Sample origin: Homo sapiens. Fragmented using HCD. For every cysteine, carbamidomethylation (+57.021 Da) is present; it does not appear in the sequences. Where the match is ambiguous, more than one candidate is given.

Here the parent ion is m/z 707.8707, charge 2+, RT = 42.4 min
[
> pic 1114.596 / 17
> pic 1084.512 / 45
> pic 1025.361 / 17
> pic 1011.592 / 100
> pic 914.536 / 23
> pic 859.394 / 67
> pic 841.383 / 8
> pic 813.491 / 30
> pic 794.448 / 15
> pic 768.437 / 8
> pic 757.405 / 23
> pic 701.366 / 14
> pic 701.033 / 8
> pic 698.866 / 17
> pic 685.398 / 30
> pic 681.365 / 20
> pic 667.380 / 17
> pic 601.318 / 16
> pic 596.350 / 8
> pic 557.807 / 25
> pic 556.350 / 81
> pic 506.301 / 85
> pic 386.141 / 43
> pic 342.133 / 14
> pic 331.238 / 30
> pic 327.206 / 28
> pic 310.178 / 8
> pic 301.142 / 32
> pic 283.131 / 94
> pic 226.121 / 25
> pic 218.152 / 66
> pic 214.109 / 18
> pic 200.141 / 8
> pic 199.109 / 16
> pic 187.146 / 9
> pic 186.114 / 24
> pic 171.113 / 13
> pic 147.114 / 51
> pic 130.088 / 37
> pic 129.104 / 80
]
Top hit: [+43.0058]-LSCPTKEPQIAK - 0.90
Modified residues: carbamylation on the N-terminus
Explained intensity: 63%
Backbone bonds with an ion: 8 of 11
Order not shown by the fragments: L1-C3, P8-Q9
Ion assignments: 147.114 [y_1] | 218.152 [y_2] | 331.238 [y_3] | 556.350 [y_5] | 685.398 [y_6] | 813.491 [y_7] | 914.536 [y_8] | 1011.592 [y_9] | 506.301 [y_9^2+] | 1084.512 [b_9] | 130.088 [y_1-17] | 200.141 [y_2-18] | 667.380 [y_6-18] | 226.121 [b_2-18] | 129.104 [a_1] | 698.866 [p-18^2+] | 171.113 [PT-28 internal] | 199.109 [PT internal] | 327.206 [PTK internal] | 681.365 [PTKEPQ internal]